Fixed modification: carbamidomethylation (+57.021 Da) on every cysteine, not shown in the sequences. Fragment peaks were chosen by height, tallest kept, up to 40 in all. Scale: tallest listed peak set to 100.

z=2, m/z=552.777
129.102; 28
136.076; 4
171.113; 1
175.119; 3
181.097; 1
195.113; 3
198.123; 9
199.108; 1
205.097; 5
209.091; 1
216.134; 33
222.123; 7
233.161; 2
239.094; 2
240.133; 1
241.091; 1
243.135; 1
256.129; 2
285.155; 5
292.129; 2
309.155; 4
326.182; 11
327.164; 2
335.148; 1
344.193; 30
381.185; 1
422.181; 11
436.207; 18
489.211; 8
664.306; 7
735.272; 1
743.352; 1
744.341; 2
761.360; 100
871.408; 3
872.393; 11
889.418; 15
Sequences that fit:
1. SKQPLESCR [0.99]
Modified residues: only the fixed ones
Elemental formula: C44H77N15O16S
Theoretical neutral mass: 1103.5393 Da
Backbone bonds with an ion: 6 of 8
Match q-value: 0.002
Source protein: Ectonucleotide pyrophosphatase/phosphodiesterase 3 (ENPP3, A0A8C6V7L7)
Interpreted peaks:
- y6, 761.36
- b2, 216.13
- b3, 344.19
- y7-H2O++, 436.21
- y7, 889.42
- y3, 422.18
- y7-NH3, 872.39
- b3-H2O, 326.18
- b2-H2O, 198.12
- y5, 664.31
- y1, 175.12
- y7-H2O, 871.41
- y6-NH3, 744.34
- b3-NH3, 327.16
- y6++, 381.19
- b2-NH3, 199.11
- y2, 335.15
- y6-H2O, 743.35
- int(LE), 243.14

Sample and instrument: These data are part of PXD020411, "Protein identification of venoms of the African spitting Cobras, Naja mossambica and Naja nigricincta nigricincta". Species listed for the study: Naja mossambica and Naja nigricincta nigricincta. Sample details: material: venom; extract: unstained SDS-PAGE, in-gel trypsin digestion; method: DDA re-run with precursor exclusion list. enzyme=trypsin.